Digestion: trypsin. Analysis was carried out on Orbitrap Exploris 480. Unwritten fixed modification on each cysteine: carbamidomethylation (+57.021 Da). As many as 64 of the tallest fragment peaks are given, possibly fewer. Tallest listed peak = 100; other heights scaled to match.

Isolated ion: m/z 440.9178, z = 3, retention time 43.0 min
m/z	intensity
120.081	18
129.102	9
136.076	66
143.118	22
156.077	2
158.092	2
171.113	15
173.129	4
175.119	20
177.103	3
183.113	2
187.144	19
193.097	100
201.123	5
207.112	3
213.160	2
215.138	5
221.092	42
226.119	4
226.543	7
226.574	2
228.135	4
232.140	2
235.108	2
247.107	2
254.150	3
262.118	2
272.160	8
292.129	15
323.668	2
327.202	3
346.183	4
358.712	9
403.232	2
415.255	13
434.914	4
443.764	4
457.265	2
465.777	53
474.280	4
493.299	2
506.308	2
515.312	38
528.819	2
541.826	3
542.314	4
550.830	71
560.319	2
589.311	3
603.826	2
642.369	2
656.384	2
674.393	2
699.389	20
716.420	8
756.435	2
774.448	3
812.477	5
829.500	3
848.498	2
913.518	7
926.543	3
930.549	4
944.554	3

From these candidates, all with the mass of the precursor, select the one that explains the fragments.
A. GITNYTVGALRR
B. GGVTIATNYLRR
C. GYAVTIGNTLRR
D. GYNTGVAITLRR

Final answer: C, GYAVTIGNTLRR. Matching b and y ions: 3 for A, 1 for B, 11 for C and 3 for D.

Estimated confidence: very high
Matched peaks: [(193.097, "a2"), (550.830, "y10++"), (136.076, "immonium Y"), (465.777, "y8++"), (221.092, "b2"), (515.312, "y9++"), (143.118, "int AV-CO"), (699.389, "y6-NH3"), (175.119, "y1"), (187.144, "int TI-CO"), (292.129, "b3"), (171.113, "int AV"), (415.255, "y7++"), (358.712, "y6++"), (716.420, "y6"), (272.160, "int AVT"), (913.518, "y8-NH3"), (812.477, "y7-NH3"), (215.138, "int TI"), (201.123, "int VT"), (173.129, "int VT-CO"), (434.914, "p-H2O+++"), (542.314, "y10-NH3++"), (930.549, "y8"), (254.150, "int AVT-H2O"), (207.112, "int YA-CO"), (541.826, "y10-H2O++"), (829.500, "y7"), (506.308, "y9-H2O++"), (642.369, "y5-NH3"), (457.265, "y8-NH3++"), (235.108, "int YA"), (183.113, "int VT-H2O"), (158.092, "y1-NH3")]